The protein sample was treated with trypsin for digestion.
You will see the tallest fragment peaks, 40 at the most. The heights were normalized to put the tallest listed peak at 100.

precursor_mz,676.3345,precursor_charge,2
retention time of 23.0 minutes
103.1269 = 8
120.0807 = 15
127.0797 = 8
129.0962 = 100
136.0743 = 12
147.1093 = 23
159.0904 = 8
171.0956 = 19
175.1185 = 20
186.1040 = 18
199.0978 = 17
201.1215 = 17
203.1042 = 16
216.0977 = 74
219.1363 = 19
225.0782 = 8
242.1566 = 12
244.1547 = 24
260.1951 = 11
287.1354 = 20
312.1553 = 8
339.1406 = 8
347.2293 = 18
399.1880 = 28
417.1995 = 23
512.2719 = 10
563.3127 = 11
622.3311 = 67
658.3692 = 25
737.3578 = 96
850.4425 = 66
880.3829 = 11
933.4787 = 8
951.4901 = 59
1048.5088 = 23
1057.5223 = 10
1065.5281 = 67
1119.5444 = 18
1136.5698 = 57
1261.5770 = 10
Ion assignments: 120.08 imm. F; 175.12 y1; 216.10 b2; 287.14 b3; 417.20 internal TLDS; 622.33 y5; 737.36 y6; 850.44 y7; 933.48 y8-H2O; 951.49 y8; 1048.51 y9-NH3; 1065.53 y9; 1119.54 y10-NH3; 1136.57 y10
First choice: TNANTLDSFNVR
Chance of being right: 99%
Other possibilities: nothing close
PTMs: none
Elemental formula: C56H90N18O21
Mass error: +1.2 ppm
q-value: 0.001
Neutral mass: 1350.654 Da
Residues the ladder does not order: T1-N2, S8-V11